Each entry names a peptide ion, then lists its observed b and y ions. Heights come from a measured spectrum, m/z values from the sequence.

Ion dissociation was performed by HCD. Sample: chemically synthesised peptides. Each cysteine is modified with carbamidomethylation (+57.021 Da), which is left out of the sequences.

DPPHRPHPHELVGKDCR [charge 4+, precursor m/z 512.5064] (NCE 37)
-----
x = 175.119 | int = 29 | ann = y1
x = 213.087 | int = 11 | ann = b2
x = 289.639 | int = 6 | ann = y4²⁺
x = 318.150 | int = 9 | ann = y5²⁺
x = 335.150 | int = 100 | ann = y2
x = 367.684 | int = 8 | ann = y6²⁺
x = 371.854 | int = 4 | ann = y9³⁺
x = 404.205 | int = 8 | ann = y10³⁺
x = 424.226 | int = 3 | ann = y7²⁺
x = 450.177 | int = 25 | ann = y3
x = 482.242 | int = 4 | ann = y12³⁺
x = 488.748 | int = 5 | ann = y8²⁺
x = 533.283 | int = 4 | ann = b14³⁺
x = 534.276 | int = 8 | ann = y13³⁺
x = 536.265 | int = 4 | ann = b9²⁺
x = 557.277 | int = 17 | ann = y9²⁺
x = 578.271 | int = 8 | ann = y4
x = 579.962 | int = 15 | ann = y14³⁺
x = 605.803 | int = 26 | ann = y10²⁺
x = 612.313 | int = 70 | ann = y15³⁺
x = 635.293 | int = 68 | ann = y5
x = 644.664 | int = 4 | ann = y16³⁺
x = 734.361 | int = 28 | ann = y6
x = 735.373 | int = 11 | ann = b13²⁺
x = 847.445 | int = 14 | ann = y7
x = 869.439 | int = 4 | ann = y14²⁺
x = 976.488 | int = 12 | ann = y8
-----

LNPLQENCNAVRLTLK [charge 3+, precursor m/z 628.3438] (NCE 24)
-----
x = 228.134 | int = 22 | ann = b2
x = 325.187 | int = 1 | ann = b3
x = 594.830 | int = 2 | ann = y10²⁺
x = 659.351 | int = 9 | ann = y11²⁺
x = 723.380 | int = 18 | ann = y12²⁺
x = 779.922 | int = 7 | ann = y13²⁺
x = 828.448 | int = 100 | ann = y14²⁺
x = 885.470 | int = 3 | ann = y15²⁺
-----

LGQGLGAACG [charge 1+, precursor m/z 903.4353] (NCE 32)
-----
x = 171.113 | int = 18 | ann = b2
x = 236.070 | int = 100 | ann = y2
x = 299.171 | int = 90 | ann = b3
x = 307.107 | int = 45 | ann = y3
x = 356.193 | int = 71 | ann = b4
x = 435.166 | int = 27 | ann = y5
x = 469.277 | int = 25 | ann = b5
x = 526.298 | int = 12 | ann = b6
x = 548.250 | int = 18 | ann = y6
x = 597.336 | int = 21 | ann = b7
x = 605.271 | int = 28 | ann = y7
x = 668.373 | int = 23 | ann = b8
x = 733.330 | int = 7 | ann = y8
x = 828.403 | int = 8 | ann = b9
-----

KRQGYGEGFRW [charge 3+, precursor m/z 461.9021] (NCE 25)
-----
x = 205.097 | int = 7 | ann = y1
x = 283.148 | int = 6 | ann = y4²⁺
x = 285.203 | int = 2 | ann = b2
x = 317.177 | int = 25 | ann = b5²⁺
x = 345.688 | int = 8 | ann = b6²⁺
x = 361.198 | int = 8 | ann = y2
x = 376.180 | int = 4 | ann = y6²⁺
x = 410.209 | int = 36 | ann = b7²⁺
x = 413.262 | int = 3 | ann = b3
x = 438.720 | int = 4 | ann = b8²⁺
x = 457.711 | int = 4 | ann = y7²⁺
x = 470.283 | int = 6 | ann = b4
x = 508.267 | int = 14 | ann = y3
x = 512.254 | int = 2 | ann = b9²⁺
x = 565.288 | int = 100 | ann = y4
x = 590.305 | int = 15 | ann = b10²⁺
x = 628.302 | int = 26 | ann = y10²⁺
x = 633.347 | int = 10 | ann = b5
x = 690.368 | int = 6 | ann = b6
x = 694.331 | int = 24 | ann = y5
x = 751.352 | int = 72 | ann = y6
x = 914.416 | int = 3 | ann = y7
-----